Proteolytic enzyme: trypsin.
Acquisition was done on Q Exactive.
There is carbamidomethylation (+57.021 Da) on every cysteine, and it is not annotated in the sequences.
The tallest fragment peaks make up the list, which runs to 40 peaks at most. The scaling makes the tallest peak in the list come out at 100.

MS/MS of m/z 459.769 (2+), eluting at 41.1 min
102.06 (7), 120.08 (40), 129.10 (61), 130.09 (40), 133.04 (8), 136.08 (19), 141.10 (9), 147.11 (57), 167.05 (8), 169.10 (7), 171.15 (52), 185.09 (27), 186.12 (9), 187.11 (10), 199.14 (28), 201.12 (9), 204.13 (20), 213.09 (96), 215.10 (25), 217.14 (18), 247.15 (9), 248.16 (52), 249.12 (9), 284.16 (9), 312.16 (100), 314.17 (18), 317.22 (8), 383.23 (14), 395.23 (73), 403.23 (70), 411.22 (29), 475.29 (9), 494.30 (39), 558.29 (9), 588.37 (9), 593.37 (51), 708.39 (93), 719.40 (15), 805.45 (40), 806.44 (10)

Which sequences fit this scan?
IPDVVFTK, probability 0.99

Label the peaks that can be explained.
  120.08 F immonium
  129.10 y1-H2O
  130.09 y1-NH3
  147.11 y1
  171.15 int(VV-CO)
  185.09 int(PD-CO)
  187.11 int(DV-CO)
  199.14 int(VV)
  213.09 int(PD)
  215.10 int(DV)
  247.15 int(VF)
  248.16 y2
  249.12 int(FT)
  312.16 int(PDV)
  314.17 int(DVV)
  395.23 y3
  403.23 y7²⁺
  411.22 int(PDVV)
  494.30 y4
  558.29 int(PDVVF)
  593.37 y5
  708.39 y6
  805.45 y7

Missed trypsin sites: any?
There are none.